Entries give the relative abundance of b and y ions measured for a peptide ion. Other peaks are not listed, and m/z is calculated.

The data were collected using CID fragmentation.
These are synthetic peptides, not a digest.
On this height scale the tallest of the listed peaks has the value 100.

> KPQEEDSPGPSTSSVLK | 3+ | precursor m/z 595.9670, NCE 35
226.155 / 2 b2; 407.682 / 4 b7(2+)
409.735 / 31 y8(2+); 438.245 / 2 y9(2+)
446.297 / 1 y4; 456.209 / 6 b8(2+)
484.720 / 13 b9(2+); 486.772 / 100 y10(2+)
530.288 / 6 y11(2+); 533.329 / 7 y5
576.762 / 4 b11(2+); 612.299 / 1 b5
627.286 / 2 b12(2+); 634.377 / 6 y6
670.802 / 1 b13(2+); 721.409 / 5 y7
727.326 / 4 b6; 780.873 / 4 y15(2+)
814.358 / 48 b7; 818.462 / 19 y8
820.394 / 4 b16(2+); 875.483 / 13 y9
968.432 / 18 b9; 972.536 / 4 y10

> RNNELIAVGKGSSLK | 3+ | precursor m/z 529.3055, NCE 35
257.622 / 3 b4(2+); 260.197 / 2 y2
271.151 / 1 b2; 310.192 / 4 y6(2+)
314.164 / 7 b5(2+); 338.703 / 18 y7(2+)
347.229 / 4 y3; 370.706 / 16 b6(2+)
385.194 / 6 b3; 388.237 / 23 y8(2+)
406.225 / 19 b7(2+); 423.756 / 27 y9(2+)
434.261 / 4 y4; 455.759 / 5 b8(2+)
480.298 / 12 y10(2+); 484.270 / 2 b9(2+)
491.282 / 36 y5; 514.237 / 33 b4
536.840 / 4 y11(2+); 548.317 / 4 b10(2+)
576.828 / 3 b11(2+); 601.361 / 5 y12(2+)
619.377 / 16 y6; 620.344 / 8 b12(2+)
627.321 / 90 b5; 658.383 / 10 y13(2+)
663.860 / 4 b13(2+); 676.399 / 100 y7
715.404 / 3 y14(2+); 720.402 / 5 b14(2+)
740.405 / 59 b6; 775.467 / 41 y8
811.442 / 67 b7; 846.504 / 45 y9
910.510 / 40 b8; 959.588 / 7 y10
967.532 / 9 b9

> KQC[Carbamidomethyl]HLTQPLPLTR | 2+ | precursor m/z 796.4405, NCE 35
257.161 / 1 b2; 276.167 / 2 y2
384.695 / 1 b6(2+); 412.753 / 1 y7(2+)
417.191 / 4 b3; 463.277 / 3 y8(2+)
486.303 / 44 y4; 519.819 / 2 y9(2+)
553.792 / 4 b9(2+); 554.250 / 10 b4
588.348 / 4 y10(2+); 599.388 / 5 y5
602.319 / 2 b10(2+); 658.861 / 2 b11(2+)
667.334 / 31 b5; 668.364 / 31 y11(2+)
696.440 / 100 y6; 709.385 / 4 b12(2+)
732.393 / 76 y12(2+); 768.382 / 24 b6
824.499 / 26 y7; 896.441 / 38 b7
925.547 / 70 y8; 993.493 / 2 b8
1038.631 / 35 y9; 1106.578 / 31 b9
1175.690 / 26 y10; 1316.714 / 3 b11
1335.720 / 22 y11; 1417.762 / 4 b12

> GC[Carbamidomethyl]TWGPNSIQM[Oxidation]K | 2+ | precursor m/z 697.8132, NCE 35
218.059 / 2 b2; 294.148 / 7 y2
319.107 / 6 b3; 368.687 / 2 y6(2+)
417.213 / 2 y7(2+); 422.207 / 12 y3
445.724 / 1 y8(2+); 505.186 / 7 b4
535.291 / 7 y4; 538.763 / 18 y9(2+)
562.208 / 7 b5; 589.287 / 25 y10(2+)
622.323 / 12 y5; 669.302 / 5 y11(2+)
736.366 / 2 y6; 773.304 / 3 b7
833.419 / 49 y7; 860.336 / 3 b8
890.440 / 100 y8; 973.420 / 9 b9
1076.519 / 23 y9; 1101.478 / 5 b10
1177.567 / 10 y10; 1248.514 / 6 b11

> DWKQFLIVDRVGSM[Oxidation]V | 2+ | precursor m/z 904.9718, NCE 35
302.114 / 2 b2; 352.154 / 2 y3
409.175 / 4 y4; 430.208 / 5 b3
496.266 / 1 y9(2+); 508.244 / 6 y5
558.267 / 13 b4; 573.303 / 4 b9(2+)
626.342 / 2 y11(2+); 651.354 / 1 b10(2+)
664.345 / 30 y6; 690.371 / 2 y12(2+)
700.888 / 6 b11(2+); 705.336 / 8 b5
729.399 / 10 b12(2+); 754.419 / 27 y13(2+)
772.915 / 4 b13(2+); 779.372 / 38 y7
818.420 / 12 b6; 846.432 / 17 b14(2+)
847.458 / 100 y14(2+); 878.440 / 57 y8
931.504 / 12 b7; 991.524 / 52 y9
1030.572 / 17 b8; 1104.608 / 33 y10
1145.599 / 19 b9; 1251.677 / 43 y11
1301.700 / 14 b10; 1379.735 / 31 y12
1400.769 / 20 b11; 1457.790 / 7 b12
1544.822 / 2 b13